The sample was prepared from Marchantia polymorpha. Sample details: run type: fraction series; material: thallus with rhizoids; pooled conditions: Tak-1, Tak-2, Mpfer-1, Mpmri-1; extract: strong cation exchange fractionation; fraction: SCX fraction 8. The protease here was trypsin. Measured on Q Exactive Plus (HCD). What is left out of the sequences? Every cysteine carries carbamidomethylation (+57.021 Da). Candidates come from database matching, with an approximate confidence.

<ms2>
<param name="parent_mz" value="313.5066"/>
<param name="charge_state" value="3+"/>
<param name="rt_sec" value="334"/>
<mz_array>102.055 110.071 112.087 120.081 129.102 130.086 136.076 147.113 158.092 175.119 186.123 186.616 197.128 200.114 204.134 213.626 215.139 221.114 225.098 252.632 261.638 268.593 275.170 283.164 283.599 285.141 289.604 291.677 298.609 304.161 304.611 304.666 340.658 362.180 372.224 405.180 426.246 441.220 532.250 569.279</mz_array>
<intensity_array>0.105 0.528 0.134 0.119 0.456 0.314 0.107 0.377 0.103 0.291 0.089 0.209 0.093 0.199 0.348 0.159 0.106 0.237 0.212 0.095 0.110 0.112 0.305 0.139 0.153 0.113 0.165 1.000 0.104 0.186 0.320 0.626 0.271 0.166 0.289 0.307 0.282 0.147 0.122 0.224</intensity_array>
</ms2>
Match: QLHSTPAGK (prob. 99%)
Modifications: none | Calculated mass: 937.4981 Da | Error: -0.2 ppm | Bond coverage: 4 of 8 | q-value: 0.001 | Protein match: FGFR1 oncogene partner (FOP) N-terminal dimerisation domain-containing protein (Mp_4g00640, A0AAF6B4X5) | Position in protein: 67-75 | Protein's organism: Marchantia polymorpha | Order taken from the database: Q1-T5
Fragment ions: 110.071 is immonium H, 129.102 is y1-H2O, 130.086 is y1-NH3, 147.113 is y1, 186.123 is y2-H2O, 186.616 is y4++, 204.134 is y2, 275.170 is y3, 362.180 is b3-NH3, 372.224 is y4